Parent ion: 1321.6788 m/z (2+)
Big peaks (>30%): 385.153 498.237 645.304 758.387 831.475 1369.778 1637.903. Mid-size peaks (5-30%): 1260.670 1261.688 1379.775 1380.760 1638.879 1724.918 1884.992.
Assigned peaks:
- y7, 831.475
- y13, 1369.778
- y16, 1637.903
- y17, 1724.918
- b3, 385.153
- b4, 498.237
- b5, 645.304
- b6, 758.387
Candidates, best first:
1. C[+57.0215]Q[-17.0265]ILFLC[+57.0215]SPGNPTGALVPMNTLKK [0.40]

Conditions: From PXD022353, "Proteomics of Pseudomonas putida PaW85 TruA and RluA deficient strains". The sample was taken from Pseudomonas putida KT2440. Sample conditions: strain: PaW85 (KT2440 isogenic); material: whole cells; genotype: wild type; medium: M9 glucose + casamino acids; time: mid-log phase. The peptides result from digestion with trypsin. The spectra were recorded on LTQ Orbitrap XL.